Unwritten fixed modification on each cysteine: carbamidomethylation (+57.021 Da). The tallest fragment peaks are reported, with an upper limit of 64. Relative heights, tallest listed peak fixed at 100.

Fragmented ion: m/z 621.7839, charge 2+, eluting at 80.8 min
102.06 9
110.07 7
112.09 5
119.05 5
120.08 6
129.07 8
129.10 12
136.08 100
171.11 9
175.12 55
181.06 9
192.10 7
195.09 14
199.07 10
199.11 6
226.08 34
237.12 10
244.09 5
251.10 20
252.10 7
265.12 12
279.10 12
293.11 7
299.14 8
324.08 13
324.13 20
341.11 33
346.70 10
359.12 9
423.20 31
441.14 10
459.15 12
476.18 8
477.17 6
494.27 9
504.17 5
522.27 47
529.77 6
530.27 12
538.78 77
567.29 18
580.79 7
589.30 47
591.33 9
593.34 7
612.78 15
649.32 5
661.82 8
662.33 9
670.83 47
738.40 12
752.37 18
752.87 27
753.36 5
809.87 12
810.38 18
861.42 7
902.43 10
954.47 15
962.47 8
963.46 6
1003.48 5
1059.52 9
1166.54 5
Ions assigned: 175.12 -> y1, 591.33 -> y5, 738.40 -> y6, 954.47 -> y8, 612.78 -> precursor-H2O++, 102.06 -> Imm-E, 112.09 -> Imm-R-NH3, 120.08 -> Imm-F
Match: QCSEFTLMAR
Probability correct: 90%
Modifications: only the fixed ones; Intensity explained: 12%; Cleavages seen: 4 of 9; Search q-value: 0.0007; Measured neutral mass: 1241.553 Da

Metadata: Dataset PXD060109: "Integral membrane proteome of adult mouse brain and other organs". Species of origin: Mus musculus. The enzyme used for digestion was trypsin.